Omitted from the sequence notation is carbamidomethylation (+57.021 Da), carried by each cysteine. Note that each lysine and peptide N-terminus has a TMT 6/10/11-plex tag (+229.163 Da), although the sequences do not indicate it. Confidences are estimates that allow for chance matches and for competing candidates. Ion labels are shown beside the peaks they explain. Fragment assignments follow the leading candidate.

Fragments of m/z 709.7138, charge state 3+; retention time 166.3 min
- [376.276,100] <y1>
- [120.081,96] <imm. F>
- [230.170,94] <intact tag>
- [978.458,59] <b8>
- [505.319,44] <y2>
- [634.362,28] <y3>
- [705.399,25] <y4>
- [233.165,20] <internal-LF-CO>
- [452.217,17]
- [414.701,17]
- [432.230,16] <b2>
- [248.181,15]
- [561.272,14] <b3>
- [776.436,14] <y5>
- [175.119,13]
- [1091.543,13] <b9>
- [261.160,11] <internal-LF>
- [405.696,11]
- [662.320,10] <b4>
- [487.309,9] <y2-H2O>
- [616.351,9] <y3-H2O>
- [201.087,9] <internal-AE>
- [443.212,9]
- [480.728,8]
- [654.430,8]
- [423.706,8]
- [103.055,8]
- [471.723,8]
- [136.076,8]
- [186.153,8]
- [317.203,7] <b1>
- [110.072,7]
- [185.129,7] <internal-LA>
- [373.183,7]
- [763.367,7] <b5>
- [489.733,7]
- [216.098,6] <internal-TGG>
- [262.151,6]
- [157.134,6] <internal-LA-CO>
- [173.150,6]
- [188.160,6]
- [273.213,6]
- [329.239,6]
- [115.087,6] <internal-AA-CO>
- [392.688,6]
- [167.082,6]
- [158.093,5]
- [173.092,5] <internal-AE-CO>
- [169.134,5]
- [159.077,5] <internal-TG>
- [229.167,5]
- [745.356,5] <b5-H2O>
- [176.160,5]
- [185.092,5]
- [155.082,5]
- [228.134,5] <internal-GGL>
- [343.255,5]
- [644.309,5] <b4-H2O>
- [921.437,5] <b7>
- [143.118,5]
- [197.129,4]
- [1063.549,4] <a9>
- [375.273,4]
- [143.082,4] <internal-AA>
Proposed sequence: SDETTTGGLFLAAEEK
ID confidence: 0.99
Mods: only the fixed ones | Molecular formula: C87[13C]8H153N19[15N]2O33 | Monoisotopic mass: 2126.1149 Da | Explained intensity: 72% | Cleavages seen: 13 of 15 | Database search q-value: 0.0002 | Precursor neutral mass: 2126.120 Da

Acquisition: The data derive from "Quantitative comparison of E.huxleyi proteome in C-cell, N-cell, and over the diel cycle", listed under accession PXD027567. The biological source of the sample is Emiliania huxleyi. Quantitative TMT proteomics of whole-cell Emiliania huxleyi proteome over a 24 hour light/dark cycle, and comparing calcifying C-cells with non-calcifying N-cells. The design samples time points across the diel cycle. The protease here was trypsin. How were the spectra acquired? On Q Exactive HF, using HCD.